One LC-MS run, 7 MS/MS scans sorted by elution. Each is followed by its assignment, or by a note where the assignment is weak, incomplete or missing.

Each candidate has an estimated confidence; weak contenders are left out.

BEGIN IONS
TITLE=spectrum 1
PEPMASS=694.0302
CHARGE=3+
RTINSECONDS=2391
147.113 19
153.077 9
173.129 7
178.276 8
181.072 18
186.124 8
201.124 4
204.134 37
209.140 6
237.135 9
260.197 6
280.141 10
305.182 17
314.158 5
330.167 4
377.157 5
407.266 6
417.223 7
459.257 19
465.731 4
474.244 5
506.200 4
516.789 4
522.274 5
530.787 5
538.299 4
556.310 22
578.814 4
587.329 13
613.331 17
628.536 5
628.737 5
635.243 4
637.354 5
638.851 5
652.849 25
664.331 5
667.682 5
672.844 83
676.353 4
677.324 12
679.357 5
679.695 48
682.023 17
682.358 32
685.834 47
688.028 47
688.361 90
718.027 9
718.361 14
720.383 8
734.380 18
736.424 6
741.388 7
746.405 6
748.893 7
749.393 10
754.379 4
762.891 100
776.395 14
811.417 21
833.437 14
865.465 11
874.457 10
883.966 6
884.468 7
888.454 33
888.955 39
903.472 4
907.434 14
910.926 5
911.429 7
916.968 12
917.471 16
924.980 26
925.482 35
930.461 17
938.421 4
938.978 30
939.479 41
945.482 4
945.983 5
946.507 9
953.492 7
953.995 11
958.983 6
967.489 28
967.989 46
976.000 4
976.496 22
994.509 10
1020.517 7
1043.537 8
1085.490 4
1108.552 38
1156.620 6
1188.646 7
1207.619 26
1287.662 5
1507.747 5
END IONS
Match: (+43.01)-NRSLYRNILMYGPPGTGK, weak
Assignments: [(147.113, "y1+"), (173.129, "SL-CO internal"), (186.124, "y2-H2O+"), (201.124, "SL internal"), (204.134, "y2+"), (305.182, "y3+"), (314.158, "b2+"), (330.167, "b5-H2O++"), (417.223, "b6++"), (459.257, "y5+"), (465.731, "b7-NH3++"), (474.244, "b7++"), (522.274, "b8-NH3++"), (530.787, "b8++"), (538.299, "y6-H2O+"), (556.310, "y6+"), (578.814, "b9-NH3++"), (587.329, "b9++"), (613.331, "y7+"), (652.849, "b10++"), (688.028, "precursor-H2O+++"), (688.361, "precursor-NH3+++"), (734.380, "b11++"), (754.379, "b12-NH3++"), (762.891, "b12++"), (776.395, "y8+"), (811.417, "b13++"), (833.437, "b6+"), (883.966, "y16++"), (884.468, "y16++ isotope"), (888.454, "b15++"), (888.955, "b15++ isotope"), (907.434, "y9+"), (930.461, "b7-NH3+"), (938.978, "b16++"), (939.479, "b16++ isotope"), (958.983, "b17-NH3++"), (967.489, "b17++"), (967.989, "b17++ isotope"), (1020.517, "y10+"), (1043.537, "b8-NH3+"), (1156.620, "b9-NH3+"), (1287.662, "b10-NH3+"), (1507.747, "b12-NH3+")]

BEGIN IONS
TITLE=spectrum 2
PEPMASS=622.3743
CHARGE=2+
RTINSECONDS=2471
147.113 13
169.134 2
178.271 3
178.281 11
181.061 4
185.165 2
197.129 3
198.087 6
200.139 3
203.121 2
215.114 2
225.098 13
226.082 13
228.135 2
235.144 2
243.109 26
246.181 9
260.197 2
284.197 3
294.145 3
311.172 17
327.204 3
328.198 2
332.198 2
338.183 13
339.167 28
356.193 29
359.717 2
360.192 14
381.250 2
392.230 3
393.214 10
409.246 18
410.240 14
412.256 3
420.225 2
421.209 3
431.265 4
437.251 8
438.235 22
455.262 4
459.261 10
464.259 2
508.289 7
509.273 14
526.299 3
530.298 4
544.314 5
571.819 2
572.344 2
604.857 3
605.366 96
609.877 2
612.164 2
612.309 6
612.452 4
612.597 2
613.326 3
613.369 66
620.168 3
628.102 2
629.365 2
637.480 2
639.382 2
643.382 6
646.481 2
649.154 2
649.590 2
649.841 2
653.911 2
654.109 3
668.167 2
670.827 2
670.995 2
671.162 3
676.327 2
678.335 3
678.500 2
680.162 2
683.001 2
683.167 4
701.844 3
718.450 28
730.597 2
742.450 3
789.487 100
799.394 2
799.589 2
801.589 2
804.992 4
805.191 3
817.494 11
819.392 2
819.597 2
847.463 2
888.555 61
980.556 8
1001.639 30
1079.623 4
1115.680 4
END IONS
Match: QNLVAIPVYVK, very strong
Assignments: [(147.113, "y1+"), (169.134, "PV-CO internal"), (197.129, "PV internal"), (200.139, "NL-CO internal"), (215.114, "a2+"), (225.098, "b2-H2O+"), (226.082, "b2-NH3+"), (228.135, "NL internal"), (243.109, "b2+"), (246.181, "y2+"), (284.197, "LVA internal"), (327.204, "NLV internal"), (328.198, "a3+"), (338.183, "b3-H2O+"), (339.167, "b3-NH3+"), (356.193, "b3+"), (360.192, "PVY internal"), (381.250, "VAIP internal"), (409.246, "y3+"), (437.251, "b4-H2O+"), (438.235, "b4-NH3+"), (455.262, "b4+"), (459.261, "PVYV internal"), (508.289, "b5-H2O+"), (509.273, "b5-NH3+"), (526.299, "b5+"), (605.366, "y5+"), (613.369, "precursor-H2O++"), (639.382, "b6+"), (718.450, "y6+"), (789.487, "y7+"), (817.494, "b8-H2O+"), (888.555, "y8+"), (980.556, "b9-H2O+"), (1001.639, "y9+"), (1079.623, "b10-H2O+"), (1115.680, "y10+")]

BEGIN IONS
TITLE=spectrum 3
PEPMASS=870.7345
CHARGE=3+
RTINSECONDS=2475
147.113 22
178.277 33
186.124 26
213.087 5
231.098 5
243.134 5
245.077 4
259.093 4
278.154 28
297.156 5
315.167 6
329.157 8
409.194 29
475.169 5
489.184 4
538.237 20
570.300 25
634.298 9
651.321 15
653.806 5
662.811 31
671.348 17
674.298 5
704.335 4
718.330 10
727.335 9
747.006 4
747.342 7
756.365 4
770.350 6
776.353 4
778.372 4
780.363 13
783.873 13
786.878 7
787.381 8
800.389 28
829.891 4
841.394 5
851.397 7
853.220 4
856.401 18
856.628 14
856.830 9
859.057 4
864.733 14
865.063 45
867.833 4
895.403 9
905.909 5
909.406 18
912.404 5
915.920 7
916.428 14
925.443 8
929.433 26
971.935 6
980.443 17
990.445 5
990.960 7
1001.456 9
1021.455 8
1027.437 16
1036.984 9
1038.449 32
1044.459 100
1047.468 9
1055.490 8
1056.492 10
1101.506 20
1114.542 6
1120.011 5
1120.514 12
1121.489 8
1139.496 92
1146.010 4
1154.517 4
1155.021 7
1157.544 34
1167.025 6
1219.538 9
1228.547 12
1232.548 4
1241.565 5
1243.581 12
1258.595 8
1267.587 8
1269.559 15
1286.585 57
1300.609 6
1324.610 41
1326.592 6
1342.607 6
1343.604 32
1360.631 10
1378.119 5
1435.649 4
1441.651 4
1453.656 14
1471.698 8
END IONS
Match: (+43.01)-ERQITEEDLEGKTEEEIEMMK, moderate
Assignments: [(147.113, "y1+"), (186.124, "GK internal"), (213.087, "TE-H2O internal"), (231.098, "TE internal"), (243.134, "LE internal"), (245.077, "ED internal"), (259.093, "EE internal"), (278.154, "y2+"), (297.156, "EGK-H2O internal"), (315.167, "EGK internal"), (329.157, "b2+"), (409.194, "y3+"), (475.169, "TEED internal"), (489.184, "TEEE internal"), (538.237, "y4+"), (570.300, "b4+"), (634.298, "y10++"), (651.321, "y5+"), (653.806, "y11-H2O++"), (662.811, "y11++"), (671.348, "b5+"), (718.330, "y12-H2O++"), (727.335, "y12++"), (778.372, "b13-NH3++"), (780.363, "y6+"), (783.873, "y13++"), (786.878, "b13++"), (787.381, "b13++ isotope"), (800.389, "b6+"), (841.394, "y14++"), (851.397, "b14++"), (864.733, "precursor-H2O+++"), (865.063, "precursor-NH3+++"), (905.909, "y15++"), (909.406, "y7+"), (912.404, "b7-NH3+"), (915.920, "b15++"), (916.428, "b15++ isotope"), (929.433, "b7+"), (971.935, "b16-NH3++"), (980.443, "b16++"), (1027.437, "b8-NH3+"), (1036.984, "b17++"), (1038.449, "y8+"), (1044.459, "b8+"), (1101.506, "b18++"), (1121.489, "y9-H2O+"), (1139.496, "y9+"), (1157.544, "b9+"), (1167.025, "b19++"), (1232.548, "b20++"), (1258.595, "a10+"), (1267.587, "y10+"), (1269.559, "b10-NH3+"), (1286.585, "b10+"), (1324.610, "y11+"), (1326.592, "b11-NH3+"), (1343.604, "b11+"), (1435.649, "y12-H2O+"), (1453.656, "y12+"), (1471.698, "b12+")]

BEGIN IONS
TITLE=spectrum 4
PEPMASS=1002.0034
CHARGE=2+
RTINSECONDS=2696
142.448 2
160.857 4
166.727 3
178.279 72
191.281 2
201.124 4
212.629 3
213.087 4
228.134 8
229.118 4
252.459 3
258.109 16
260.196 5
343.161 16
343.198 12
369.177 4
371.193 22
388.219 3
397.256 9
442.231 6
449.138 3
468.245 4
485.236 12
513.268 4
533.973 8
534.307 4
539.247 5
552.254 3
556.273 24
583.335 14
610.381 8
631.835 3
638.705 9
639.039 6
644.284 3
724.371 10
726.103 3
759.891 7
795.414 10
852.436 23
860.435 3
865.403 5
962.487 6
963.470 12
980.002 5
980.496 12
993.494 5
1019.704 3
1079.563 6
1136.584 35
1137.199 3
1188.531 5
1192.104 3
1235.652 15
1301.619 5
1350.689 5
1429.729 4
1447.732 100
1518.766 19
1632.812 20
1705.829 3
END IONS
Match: (+43.01)-VDINAPDVGVQGPDWHLK, moderate
Assignments: [(201.124, "DI-CO internal"), (213.087, "PD internal"), (228.134, "IN internal"), (229.118, "DI internal"), (258.109, "b2+"), (260.196, "y2+"), (343.161, "DIN internal"), (343.198, "a3+"), (369.177, "PDVG internal"), (371.193, "b3+"), (397.256, "y3+"), (468.245, "PDVGV internal"), (485.236, "b4+"), (539.247, "b5-NH3+"), (552.254, "DWHL internal"), (556.273, "b5+"), (583.335, "y4+"), (724.371, "y13++"), (759.891, "y14++"), (795.414, "y6+"), (852.436, "y7+"), (962.487, "y8-H2O+"), (963.470, "y8-NH3+"), (980.496, "y8+"), (993.494, "precursor-NH3++"), (1079.563, "y9+"), (1136.584, "y10+"), (1235.652, "y11+"), (1350.689, "y12+"), (1429.729, "y13-H2O+"), (1447.732, "y13+"), (1518.766, "y14+"), (1632.812, "y15+")]

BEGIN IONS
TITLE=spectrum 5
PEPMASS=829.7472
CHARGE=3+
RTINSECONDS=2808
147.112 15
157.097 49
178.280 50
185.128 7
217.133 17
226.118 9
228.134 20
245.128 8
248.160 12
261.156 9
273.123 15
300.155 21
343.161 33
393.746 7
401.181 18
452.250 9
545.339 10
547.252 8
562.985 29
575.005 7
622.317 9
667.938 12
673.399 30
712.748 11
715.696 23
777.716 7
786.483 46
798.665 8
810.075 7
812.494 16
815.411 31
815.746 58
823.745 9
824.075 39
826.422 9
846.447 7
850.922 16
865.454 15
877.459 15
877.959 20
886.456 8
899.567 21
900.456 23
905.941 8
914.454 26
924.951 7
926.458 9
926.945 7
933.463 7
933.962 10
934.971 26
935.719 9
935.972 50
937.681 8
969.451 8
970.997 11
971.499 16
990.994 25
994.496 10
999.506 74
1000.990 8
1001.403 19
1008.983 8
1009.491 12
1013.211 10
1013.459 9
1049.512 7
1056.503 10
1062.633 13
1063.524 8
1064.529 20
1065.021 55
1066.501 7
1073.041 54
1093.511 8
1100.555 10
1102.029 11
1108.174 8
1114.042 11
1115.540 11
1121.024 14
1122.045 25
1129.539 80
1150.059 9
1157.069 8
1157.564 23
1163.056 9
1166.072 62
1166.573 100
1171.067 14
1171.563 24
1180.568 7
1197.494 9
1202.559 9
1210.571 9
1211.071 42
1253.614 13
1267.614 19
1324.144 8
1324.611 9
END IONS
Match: (+43.01)-LADFGLARLYNSEESRPYTNK, strong
Assignments: [(147.112, "y1+"), (157.097, "b1+"), (228.134, "b2+"), (261.156, "y2+"), (343.161, "b3+"), (547.252, "b5+"), (622.317, "y5+"), (715.696, "y18+++"), (777.716, "y20+++"), (823.745, "precursor-H2O+++"), (824.075, "precursor-NH3+++"), (865.454, "y7+"), (905.941, "y15-NH3++"), (914.454, "y15++"), (924.951, "b16-NH3++"), (933.463, "b16++"), (933.962, "b16++ isotope"), (970.997, "y16++"), (971.499, "y16++ isotope"), (990.994, "y17-NH3++"), (994.496, "y8+"), (999.506, "y17++"), (1063.524, "b18++"), (1064.529, "y18-NH3++"), (1073.041, "y18++"), (1114.042, "b19++"), (1122.045, "y19-NH3++"), (1157.069, "y20-H2O++"), (1157.564, "y20-NH3++"), (1166.072, "y20++"), (1166.573, "y20++ isotope"), (1171.067, "b20++"), (1171.563, "b20++ isotope"), (1210.571, "y10+"), (1324.611, "y11+")]

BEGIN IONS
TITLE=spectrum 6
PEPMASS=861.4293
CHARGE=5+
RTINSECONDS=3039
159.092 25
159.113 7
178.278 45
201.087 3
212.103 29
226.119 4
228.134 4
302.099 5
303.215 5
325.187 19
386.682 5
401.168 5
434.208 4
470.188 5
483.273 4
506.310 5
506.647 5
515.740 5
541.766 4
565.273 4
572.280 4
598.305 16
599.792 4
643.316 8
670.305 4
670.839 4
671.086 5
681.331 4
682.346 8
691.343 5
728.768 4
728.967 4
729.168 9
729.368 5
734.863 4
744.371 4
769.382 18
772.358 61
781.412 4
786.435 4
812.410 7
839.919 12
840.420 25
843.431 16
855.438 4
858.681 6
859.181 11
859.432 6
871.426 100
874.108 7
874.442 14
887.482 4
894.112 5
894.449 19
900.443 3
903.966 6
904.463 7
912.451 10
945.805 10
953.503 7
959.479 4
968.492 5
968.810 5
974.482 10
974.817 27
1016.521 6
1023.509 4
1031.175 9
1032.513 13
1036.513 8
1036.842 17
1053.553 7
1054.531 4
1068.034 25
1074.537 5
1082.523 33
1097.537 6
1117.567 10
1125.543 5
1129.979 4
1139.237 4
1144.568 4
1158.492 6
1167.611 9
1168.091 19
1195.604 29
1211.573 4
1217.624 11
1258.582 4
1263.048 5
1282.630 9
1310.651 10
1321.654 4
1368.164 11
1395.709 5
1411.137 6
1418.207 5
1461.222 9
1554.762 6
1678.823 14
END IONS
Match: REGQTAEVPNLWSVDGEVTVAEQKPGEIAEELASSYERK selected as M+1, very strong
Taxon: Homo sapiens
Assignments: [(159.092, "imm W"), (201.087, "AE internal"), (212.103, "PN internal"), (228.134, "NL internal"), (302.099, "DGE internal"), (303.215, "y2+"), (325.187, "PNL internal"), (386.682, "b7++"), (401.168, "VDGE internal"), (541.766, "b10++"), (572.280, "b5+"), (598.305, "b11++"), (643.316, "b6+"), (682.346, "y5+"), (691.343, "b12++"), (734.863, "b13++"), (769.382, "y6+"), (772.358, "b7+"), (839.919, "y15++"), (840.420, "y7+"), (843.431, "a8+"), (871.426, "b8+"), (874.108, "y24+++"), (874.442, "y24+++ isotope"), (903.966, "y16++"), (904.463, "y16++ isotope"), (912.451, "y25+++"), (953.503, "y8+"), (959.479, "y17-NH3++"), (974.482, "y27+++"), (974.817, "y27+++ isotope"), (1023.509, "y18-H2O++"), (1031.175, "b29+++"), (1032.513, "y18++"), (1036.513, "y28+++"), (1036.842, "y28+++ isotope"), (1054.531, "a10+"), (1068.034, "y19++"), (1082.523, "b10+"), (1117.567, "y20++"), (1144.568, "y31+++"), (1167.611, "a11+"), (1168.091, "y21++"), (1195.604, "b11+"), (1217.624, "y22++"), (1282.630, "y11+"), (1310.651, "y24++"), (1368.164, "y25++"), (1395.709, "y12+"), (1461.222, "y27++"), (1678.823, "y15+")]

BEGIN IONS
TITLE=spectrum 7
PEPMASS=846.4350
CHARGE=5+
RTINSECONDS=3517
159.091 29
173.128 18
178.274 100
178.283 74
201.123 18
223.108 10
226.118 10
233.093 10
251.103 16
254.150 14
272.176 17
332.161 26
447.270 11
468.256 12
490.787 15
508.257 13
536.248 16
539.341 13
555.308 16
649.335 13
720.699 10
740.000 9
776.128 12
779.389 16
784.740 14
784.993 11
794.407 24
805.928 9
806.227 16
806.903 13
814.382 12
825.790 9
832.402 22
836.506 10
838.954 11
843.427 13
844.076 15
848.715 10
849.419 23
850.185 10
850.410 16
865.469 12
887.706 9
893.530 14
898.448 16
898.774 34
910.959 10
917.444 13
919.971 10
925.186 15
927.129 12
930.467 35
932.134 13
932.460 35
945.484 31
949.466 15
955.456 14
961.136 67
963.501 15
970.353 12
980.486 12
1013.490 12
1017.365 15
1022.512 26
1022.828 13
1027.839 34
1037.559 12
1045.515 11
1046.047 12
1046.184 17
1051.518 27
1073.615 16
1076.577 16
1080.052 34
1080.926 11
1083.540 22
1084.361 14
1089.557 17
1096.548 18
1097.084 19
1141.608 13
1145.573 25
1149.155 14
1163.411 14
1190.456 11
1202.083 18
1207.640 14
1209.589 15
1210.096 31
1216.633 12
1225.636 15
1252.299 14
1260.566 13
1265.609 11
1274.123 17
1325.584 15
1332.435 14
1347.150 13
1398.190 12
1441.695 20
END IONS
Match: YSVWIGGSILASLSTFQQMWISKQEYDESGPSIVHRK, strong
Assignments: [(159.091, "imm W"), (223.108, "a2+"), (233.093, "b2-H2O+"), (251.103, "b2+"), (332.161, "b3-H2O+"), (447.270, "y8++"), (490.787, "y9++"), (508.257, "a4+"), (536.248, "b4+"), (539.341, "y4+"), (555.308, "y10++"), (649.335, "b5+"), (814.382, "y14-NH3++"), (832.402, "b8-H2O+"), (836.506, "y7+"), (849.419, "y21+++"), (850.410, "b8+"), (893.530, "y8+"), (898.448, "y22+++"), (930.467, "y16++"), (932.134, "y23+++"), (945.484, "b9-H2O+"), (961.136, "y24+++"), (963.501, "b9+"), (1027.839, "y26+++"), (1051.518, "y27+++"), (1076.577, "b10+"), (1080.052, "y18++"), (1145.573, "y19++"), (1209.589, "y20++"), (1210.096, "y20++ isotope"), (1216.633, "b12-H2O+"), (1347.150, "y22++")]

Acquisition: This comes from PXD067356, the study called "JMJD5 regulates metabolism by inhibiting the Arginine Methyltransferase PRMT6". The study covers Homo sapiens and Mus musculus. PAC digest on HILIC beads (KingFisher) with trypsin; nanoLC on 25 cm Aurora C18 column, 70 min gradient; Orbitrap Fusion Lumos, DIA mode (45 windows). Experimental condition: genotype: JMJD5 wild type. Digested with trypsin. Instrument: Orbitrap Fusion Lumos, HCD.